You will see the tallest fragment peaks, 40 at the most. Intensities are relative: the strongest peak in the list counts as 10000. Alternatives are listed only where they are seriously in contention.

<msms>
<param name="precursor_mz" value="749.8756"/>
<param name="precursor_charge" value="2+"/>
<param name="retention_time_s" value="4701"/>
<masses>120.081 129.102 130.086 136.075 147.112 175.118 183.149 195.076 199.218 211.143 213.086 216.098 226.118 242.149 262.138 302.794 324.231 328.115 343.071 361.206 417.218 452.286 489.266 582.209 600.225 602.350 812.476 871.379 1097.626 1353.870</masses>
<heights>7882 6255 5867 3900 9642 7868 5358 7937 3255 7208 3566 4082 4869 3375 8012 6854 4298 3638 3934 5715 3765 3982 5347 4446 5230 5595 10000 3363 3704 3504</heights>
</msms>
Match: (-17.03)-QTDGNTSPILQVDK 0.99
Error: +3.7 ppm | Share of listed intensity explained: 65% | Cleavages seen: 9 of 13 | From protein: Transcriptional regulatory protein CpxR (cpxR, B4F155) | Measured neutral mass: 1497.737 Da | Residues whose order the peaks leave open: Q1-T2, G4-T6, P8-I9
Identified fragments:
m/z 147.112: y1
m/z 262.138: y2
m/z 361.206: y3
m/z 489.266: y4
m/z 602.350: y5
m/z 812.476: y7
m/z 213.086: b2
m/z 328.115: b3
m/z 600.225: b6
m/z 129.102: y1-H2O
m/z 130.086: y1-NH3
m/z 195.076: b2-H2O
m/z 582.209: b6-H2O
m/z 183.149: internal PI-CO
m/z 211.143: internal PI
m/z 216.098: internal NT
m/z 242.149: internal LQ
m/z 452.286: internal PILQ

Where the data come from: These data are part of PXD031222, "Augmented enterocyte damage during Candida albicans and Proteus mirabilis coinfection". Organisms in this study: Candida albicans and Proteus mirabilis HI4320. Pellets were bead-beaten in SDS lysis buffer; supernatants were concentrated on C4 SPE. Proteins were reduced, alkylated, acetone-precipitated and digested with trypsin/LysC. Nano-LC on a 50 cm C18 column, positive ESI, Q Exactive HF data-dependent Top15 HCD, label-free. Recorded for this sample: strain: HI4320; medium: KBM cell culture medium; treatment: none (unconditioned medium); time: 5 h. The digest was prepared with trypsin. MS/MS acquired on Q Exactive HF.